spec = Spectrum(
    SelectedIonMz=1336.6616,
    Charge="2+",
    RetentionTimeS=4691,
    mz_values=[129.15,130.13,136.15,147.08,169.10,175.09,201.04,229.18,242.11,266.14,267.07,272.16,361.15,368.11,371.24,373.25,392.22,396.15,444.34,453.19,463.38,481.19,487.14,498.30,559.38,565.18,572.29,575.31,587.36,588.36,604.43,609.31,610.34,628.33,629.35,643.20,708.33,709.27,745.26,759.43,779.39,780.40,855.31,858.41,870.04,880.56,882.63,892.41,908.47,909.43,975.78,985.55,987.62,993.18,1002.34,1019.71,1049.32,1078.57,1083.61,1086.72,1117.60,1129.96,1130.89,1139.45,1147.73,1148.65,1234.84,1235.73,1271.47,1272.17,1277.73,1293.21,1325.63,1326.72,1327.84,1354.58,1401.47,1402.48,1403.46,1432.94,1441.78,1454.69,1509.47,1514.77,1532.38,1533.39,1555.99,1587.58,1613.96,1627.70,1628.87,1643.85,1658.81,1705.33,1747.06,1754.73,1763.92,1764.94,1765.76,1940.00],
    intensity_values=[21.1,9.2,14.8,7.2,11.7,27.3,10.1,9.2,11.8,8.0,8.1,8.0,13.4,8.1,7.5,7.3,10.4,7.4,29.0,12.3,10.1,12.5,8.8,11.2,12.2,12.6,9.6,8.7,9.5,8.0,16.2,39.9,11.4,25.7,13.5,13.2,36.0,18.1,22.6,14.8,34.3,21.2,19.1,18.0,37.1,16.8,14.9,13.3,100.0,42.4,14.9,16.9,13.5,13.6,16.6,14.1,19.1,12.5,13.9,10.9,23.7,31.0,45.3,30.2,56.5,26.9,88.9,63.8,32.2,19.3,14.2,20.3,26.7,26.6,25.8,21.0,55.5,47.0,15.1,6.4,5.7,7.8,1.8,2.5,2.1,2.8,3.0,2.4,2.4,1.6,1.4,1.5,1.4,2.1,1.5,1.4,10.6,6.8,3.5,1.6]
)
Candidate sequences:
1. LTEHQVAEPPEDWPALIWQQQR isolated at M+1 (50%)
2. LTEHQ[Deamidated]VAEPPEDWPALIWQQQR (20%)
Either deamidation, or the instrument picked a heavier isotope.
Marked peaks (first sequence):
908.47	b8
909.43	b8 isotope
609.31	b5
708.33	b6
779.39	b7
1139.45	y9
175.09	y1
1325.63	y10
1326.72	y10 isotope
745.26	y5
780.40	b7 isotope
709.27	b6 isotope
858.41	y6
882.63	y14++
481.19	b4
453.19	a4
559.38	y4
610.34	b5 isotope
1763.92	y14
1764.94	y14 isotope
1514.77	b13-H2O

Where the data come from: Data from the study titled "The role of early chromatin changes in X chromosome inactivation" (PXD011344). Biological source: Mus musculus. Enzyme: trypsin. Precursors were fragmented using HCD; instrument: Orbitrap Fusion. The fragment scans are low resolution (about ±0.5 m/z).